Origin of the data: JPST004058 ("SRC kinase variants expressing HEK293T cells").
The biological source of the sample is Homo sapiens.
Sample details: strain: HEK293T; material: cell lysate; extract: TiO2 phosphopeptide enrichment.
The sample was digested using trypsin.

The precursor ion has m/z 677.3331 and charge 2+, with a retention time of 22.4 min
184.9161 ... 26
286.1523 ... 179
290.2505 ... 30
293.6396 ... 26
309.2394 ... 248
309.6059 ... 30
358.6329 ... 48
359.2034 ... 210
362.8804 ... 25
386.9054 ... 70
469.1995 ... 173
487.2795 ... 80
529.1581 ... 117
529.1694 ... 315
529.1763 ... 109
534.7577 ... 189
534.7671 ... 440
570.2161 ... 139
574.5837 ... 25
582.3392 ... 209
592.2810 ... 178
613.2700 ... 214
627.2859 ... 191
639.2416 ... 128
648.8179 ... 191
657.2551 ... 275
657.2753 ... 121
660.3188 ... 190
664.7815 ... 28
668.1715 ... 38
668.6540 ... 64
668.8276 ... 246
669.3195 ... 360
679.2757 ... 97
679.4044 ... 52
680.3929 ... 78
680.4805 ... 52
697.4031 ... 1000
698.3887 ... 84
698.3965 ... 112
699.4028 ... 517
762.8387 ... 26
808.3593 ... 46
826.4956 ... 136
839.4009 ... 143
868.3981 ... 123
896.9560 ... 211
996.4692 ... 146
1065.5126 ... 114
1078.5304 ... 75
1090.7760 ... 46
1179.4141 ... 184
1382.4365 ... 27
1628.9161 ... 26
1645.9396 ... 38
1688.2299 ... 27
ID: GLDY(+79.97)KPIQSPR
Estimated probability: 0.98
Formula: C57H93N16O20P | Intensity explained: 39% | Cleavages seen: 6 of 10
Peak labels:
697.4031,y(6)
534.7671,y(8) 2+
529.1694,b(4)
657.2551,b(5)
668.8276,precursor-NH3 2+
359.2034,y(3)
582.3392,y(5)-H2O
648.8179,y(10) 2+
592.2810,y(9) 2+
639.2416,b(5)-H2O